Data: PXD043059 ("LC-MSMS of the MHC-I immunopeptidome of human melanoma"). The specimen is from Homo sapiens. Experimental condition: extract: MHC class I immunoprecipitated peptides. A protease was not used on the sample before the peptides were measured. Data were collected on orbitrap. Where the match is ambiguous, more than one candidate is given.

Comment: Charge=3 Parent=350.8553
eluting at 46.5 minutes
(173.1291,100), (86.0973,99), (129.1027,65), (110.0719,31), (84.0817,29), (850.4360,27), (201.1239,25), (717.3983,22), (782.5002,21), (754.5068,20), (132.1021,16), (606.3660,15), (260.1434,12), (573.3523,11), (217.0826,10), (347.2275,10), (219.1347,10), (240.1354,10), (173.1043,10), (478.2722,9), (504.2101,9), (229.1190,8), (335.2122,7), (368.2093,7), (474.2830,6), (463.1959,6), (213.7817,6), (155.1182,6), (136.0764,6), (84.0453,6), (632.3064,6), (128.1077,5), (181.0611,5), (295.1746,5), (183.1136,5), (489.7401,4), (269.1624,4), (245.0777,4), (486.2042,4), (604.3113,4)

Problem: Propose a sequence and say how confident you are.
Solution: {"SLDEKMKSL": 0.99}

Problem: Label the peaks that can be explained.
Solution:
- y1+, 132.1021
- y2+, 219.1347
- y3+, 347.2275
- y4+, 478.2722
- y5+, 606.3660
- y6++, 368.2093
- y7+, 850.4360
- b2+, 201.1239
- y5-NH3++, 295.1746
- y6-H2O+, 717.3983
- b2-H2O+, 183.1136
- a2+, 173.1291
- internal DE-CO, 217.0826
- internal LD, 229.1190
- internal DE, 245.0777
- internal KM, 260.1434
- internal DEKM, 504.2101
- imm E-H2O, 84.0453
- imm K-NH3, 84.0817
- imm L/I, 86.0973

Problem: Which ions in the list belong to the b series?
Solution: b2.

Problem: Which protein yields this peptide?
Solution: Protein S100-A13 (S100A13, Q99584), residues 55 to 63.